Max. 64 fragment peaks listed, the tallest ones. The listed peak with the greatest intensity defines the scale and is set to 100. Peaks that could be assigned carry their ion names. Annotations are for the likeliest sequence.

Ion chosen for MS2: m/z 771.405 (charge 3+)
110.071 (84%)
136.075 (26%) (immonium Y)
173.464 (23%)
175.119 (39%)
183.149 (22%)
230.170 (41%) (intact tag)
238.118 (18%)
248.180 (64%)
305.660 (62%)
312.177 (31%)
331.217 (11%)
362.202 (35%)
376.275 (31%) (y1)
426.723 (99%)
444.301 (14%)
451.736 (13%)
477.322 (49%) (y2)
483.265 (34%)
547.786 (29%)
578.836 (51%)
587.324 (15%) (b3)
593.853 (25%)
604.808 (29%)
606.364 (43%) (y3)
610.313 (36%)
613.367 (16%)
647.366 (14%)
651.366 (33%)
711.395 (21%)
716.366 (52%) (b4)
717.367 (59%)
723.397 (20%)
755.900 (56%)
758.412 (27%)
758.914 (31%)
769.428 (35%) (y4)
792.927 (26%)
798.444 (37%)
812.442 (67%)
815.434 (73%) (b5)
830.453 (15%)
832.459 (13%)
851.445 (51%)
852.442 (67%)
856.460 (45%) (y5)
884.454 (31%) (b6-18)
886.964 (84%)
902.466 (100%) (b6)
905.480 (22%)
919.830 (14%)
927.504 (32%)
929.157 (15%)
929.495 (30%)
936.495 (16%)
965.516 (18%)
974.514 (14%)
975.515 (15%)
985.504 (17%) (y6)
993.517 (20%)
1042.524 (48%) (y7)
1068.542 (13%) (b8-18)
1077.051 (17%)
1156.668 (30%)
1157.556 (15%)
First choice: [+229.1629]-DEIEVSPSALGESYETK[+229.1629]
Probability: 0.90
Modified residues: a TMT 6/10/11-plex tag on the N-terminus and a TMT 6/10/11-plex tag on K17 | Elemental formula: C95[13C]8H164N20[15N]2O37 | Monoisotopic mass: 2311.1837 Da | Matched intensity: 28% | Cleavages seen: 11 of 16 | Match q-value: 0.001 | Organism: Chaetomium thermophilum | Observed mass: 2311.193 Da | Order taken from the database: D1-I3, P7-L10

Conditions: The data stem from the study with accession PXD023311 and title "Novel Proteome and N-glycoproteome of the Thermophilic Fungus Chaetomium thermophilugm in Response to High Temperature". Organism: Thermochaetoides thermophila. Experimental condition: strain: CGMCC 3.17990; material: mycelium; medium: CCM medium; time: 3 days growth; temperature: 30, 50 and 55 °C mixed in one TMT set; fraction: 3. Digestion protease: trypsin. Run on Q Exactive Plus, fragmented with HCD.